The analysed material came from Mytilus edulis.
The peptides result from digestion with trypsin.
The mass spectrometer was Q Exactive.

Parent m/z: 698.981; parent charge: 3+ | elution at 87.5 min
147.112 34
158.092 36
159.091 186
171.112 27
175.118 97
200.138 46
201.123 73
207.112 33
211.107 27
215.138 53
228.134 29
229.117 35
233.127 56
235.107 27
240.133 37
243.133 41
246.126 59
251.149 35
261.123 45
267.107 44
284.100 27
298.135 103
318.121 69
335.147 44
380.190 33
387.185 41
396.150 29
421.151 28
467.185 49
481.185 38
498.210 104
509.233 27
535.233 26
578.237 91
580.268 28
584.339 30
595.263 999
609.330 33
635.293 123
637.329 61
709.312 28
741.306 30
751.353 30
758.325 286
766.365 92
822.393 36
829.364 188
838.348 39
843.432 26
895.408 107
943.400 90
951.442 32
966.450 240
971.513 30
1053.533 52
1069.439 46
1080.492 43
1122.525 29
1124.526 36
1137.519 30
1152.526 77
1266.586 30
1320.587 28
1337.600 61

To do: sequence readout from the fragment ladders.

The precursor ion (m/z 698.981, charge 3+) has a neutral mass of 2093.921 Da.

With water plus a proton (19.018) as the starting point, the y ladder from the C-terminus reads:
y1 175.118: +156.100 = R
y2 335.147: +160.029 = C(+57.02)
y3 498.210: +163.063 = Y
y4 595.263: +97.053 = P
y5 758.325: +163.062 = Y
y6 829.364: +71.039 = A
y7 943.400: +114.036 = N
From the final y ion to the whole peptide (MH+): 1151.53 = an open gap

b series, N-terminal end first, starting from the mass of a proton (1.007):
b 387.185: +386.178 = an open gap
b 637.329: +250.144 = a gap (could be H + L/I, in either order)
b 766.365: +129.036 = E
b 895.408: +129.043 = E
b 966.450: +71.042 = A
b 1152.526: +186.076 = W
b 1266.586: +114.060 = N

Sequence with mass gaps: <386.178><250.144>EEAWNAYPYC[Carbamidomethyl]R.

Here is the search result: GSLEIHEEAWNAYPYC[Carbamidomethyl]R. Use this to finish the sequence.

386.178: GSLE, 386.180 by calculation
250.144: IH, 250.143 by calculation
Its calculated mass is 2093.927 Da, and the precursor gives 2093.921.

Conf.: 0.99
Interpreted peaks:
158.092 y1-17
159.091 W immonium
175.118 y1
201.123 internal SL
207.112 internal AY-28
215.138 internal LE-28
233.127 internal YP-28
235.107 internal AY
240.133 b3-18
243.133 internal LE
251.149 internal IH
261.123 internal YP
267.107 internal HE
298.135 y4(2+)
318.121 y2-17
335.147 y2
380.190 internal EIH
387.185 b4
396.150 internal HEE
421.151 internal PYC[Carbamidomethyl]
467.185 internal HEEA
481.185 y3-17
498.210 y3
509.233 internal EIHE
578.237 y4-17
595.263 y4
609.330 a6
637.329 b6
741.306 y5-17
758.325 y5
766.365 b7
829.364 y6
895.408 b8
943.400 y7
966.450 b9
1124.526 a10
1152.526 b10
1266.586 b11
1320.587 b12-17
1337.600 b12